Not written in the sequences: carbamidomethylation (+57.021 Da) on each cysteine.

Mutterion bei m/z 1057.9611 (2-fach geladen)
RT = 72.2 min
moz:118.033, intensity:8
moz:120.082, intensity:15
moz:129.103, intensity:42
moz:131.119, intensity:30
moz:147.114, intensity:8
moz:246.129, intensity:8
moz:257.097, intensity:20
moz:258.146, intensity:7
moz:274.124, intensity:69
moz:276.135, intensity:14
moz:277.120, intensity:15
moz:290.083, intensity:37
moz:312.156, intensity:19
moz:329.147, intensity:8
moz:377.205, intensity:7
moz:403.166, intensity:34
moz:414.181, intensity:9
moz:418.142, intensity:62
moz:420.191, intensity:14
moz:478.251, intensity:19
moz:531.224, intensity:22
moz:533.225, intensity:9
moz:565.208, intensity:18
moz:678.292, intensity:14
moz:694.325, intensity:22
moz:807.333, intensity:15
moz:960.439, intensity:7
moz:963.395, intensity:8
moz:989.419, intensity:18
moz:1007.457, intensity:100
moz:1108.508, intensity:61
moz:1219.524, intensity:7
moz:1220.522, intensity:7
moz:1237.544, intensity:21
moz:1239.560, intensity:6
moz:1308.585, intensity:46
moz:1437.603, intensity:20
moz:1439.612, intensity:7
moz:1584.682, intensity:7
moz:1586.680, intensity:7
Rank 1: ICEQFEAETPTDSETTQ[Deamidated]K
Probability: 0.99
Close rivals: none
Elemental formula: C87H135N21O38S | Calculated mass: 2113.8998 Da | Order taken from the database: I1-C2, P10-D12, S13-E14, T16-Q17
Fragment matches:
y1+	147.114
y3+	377.205
y4+	478.251
y6+	694.325
y9+	1007.457
y10+	1108.508
y11+	1237.544
y12+	1308.585
y13+	1437.603
y14+	1584.682
b2+	274.124
b3+	403.166
b4+	531.224
b5+	678.292
b6+	807.333
y1-H2O+	129.103
y2-H2O+	258.146
y11-H2O+	1219.524
y11-NH3+	1220.522
b8-H2O+	989.419
a2+	246.129
int. QF	276.135
int. FE	277.120
int. CE	290.083
int. CEQ	418.142
int. CEQF	565.208
Imm-F	120.082

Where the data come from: The sample was taken from Homo sapiens. Recorded for this sample: method: Q Exactive, LC-MS/MS. Cleavage enzyme: trypsin. Acquired with HCD fragmentation.